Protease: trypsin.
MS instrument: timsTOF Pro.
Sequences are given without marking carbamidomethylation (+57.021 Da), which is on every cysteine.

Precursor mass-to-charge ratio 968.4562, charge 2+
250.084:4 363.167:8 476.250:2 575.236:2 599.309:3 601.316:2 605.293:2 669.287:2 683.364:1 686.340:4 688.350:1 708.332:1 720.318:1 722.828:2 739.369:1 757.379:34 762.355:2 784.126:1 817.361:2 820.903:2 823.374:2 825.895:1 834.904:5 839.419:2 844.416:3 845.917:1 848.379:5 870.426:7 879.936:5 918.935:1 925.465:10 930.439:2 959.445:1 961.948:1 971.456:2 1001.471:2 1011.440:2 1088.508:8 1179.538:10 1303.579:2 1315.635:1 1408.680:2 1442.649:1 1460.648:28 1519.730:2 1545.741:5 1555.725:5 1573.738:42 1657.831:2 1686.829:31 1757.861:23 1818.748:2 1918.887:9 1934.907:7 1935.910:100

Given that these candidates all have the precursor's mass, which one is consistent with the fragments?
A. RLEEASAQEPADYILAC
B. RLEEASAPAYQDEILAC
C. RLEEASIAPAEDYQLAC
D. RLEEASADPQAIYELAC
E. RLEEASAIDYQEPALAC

RLEEASAPAYQDEILAC, listed as B. Ion matches (b and y): 11 for A, 16 for B, 7 for C, 9 for D and 9 for E.

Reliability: 0.99
Peak labels:
  250.084 y(2)
  363.167 y(3)
  476.250 y(4)
  599.309 b(5)
  605.293 y(5)
  686.340 b(6)
  720.318 y(6)
  739.369 b(7)-H2O
  757.379 b(7)
  834.904 b(15)-H2O^2+
  848.379 y(7)
  870.426 b(16)-H2O^2+
  925.465 b(9)
  959.445 precursor-H2O^2+
  1011.440 y(8)
  1179.538 y(10)
  1442.649 b(13)-H2O
  1460.648 b(13)
  1545.741 a(14)
  1555.725 b(14)-H2O
  1573.738 b(14)
  1686.829 b(15)
  1757.861 b(16)
  1935.910 precursor